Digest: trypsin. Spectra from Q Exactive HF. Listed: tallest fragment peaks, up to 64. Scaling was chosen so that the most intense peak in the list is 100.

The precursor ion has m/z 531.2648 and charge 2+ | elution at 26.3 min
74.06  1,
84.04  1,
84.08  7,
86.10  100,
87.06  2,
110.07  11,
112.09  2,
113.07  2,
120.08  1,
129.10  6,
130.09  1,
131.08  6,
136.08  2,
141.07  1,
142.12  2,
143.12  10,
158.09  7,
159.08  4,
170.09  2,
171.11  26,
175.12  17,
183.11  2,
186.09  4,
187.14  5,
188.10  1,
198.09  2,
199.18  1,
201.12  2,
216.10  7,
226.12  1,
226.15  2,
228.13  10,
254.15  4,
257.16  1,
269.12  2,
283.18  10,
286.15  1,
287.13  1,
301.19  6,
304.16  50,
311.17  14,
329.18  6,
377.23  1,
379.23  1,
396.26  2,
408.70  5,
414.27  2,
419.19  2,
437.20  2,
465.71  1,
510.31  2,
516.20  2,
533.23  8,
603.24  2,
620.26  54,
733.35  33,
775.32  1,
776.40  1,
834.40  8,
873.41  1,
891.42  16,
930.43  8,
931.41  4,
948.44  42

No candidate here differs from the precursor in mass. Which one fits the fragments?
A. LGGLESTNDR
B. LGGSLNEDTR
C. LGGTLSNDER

C. b and y ion matches: 6 for A, 6 for B and 12 for C.

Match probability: 0.99
Peak assignments:
74.06 imm. T
84.04 imm. E-H2O
86.10 imm. L/I
87.06 imm. N
112.09 imm. R-NH3
131.08 int. GT-CO
141.07 int. GT-H2O
143.12 a2
158.09 y1-NH3
159.08 int. GT
171.11 b2
175.12 y1
183.11 int. LS-H2O
198.09 int. GGT-H2O
201.12 int. LS
216.10 int. GGT
228.13 b3
286.15 y2-H2O
287.13 y2-NH3
301.19 a4
304.16 y2
311.17 b4-H2O
329.18 b4
408.70 y7-H2O 2+
419.19 y3
437.20 y8-H2O 2+
465.71 y9-H2O 2+
516.20 y4-NH3
533.23 y4
603.24 y5-NH3
620.26 y5
733.35 y6
834.40 y7
873.41 y8-H2O
891.42 y8
930.43 y9-H2O
931.41 y9-NH3
948.44 y9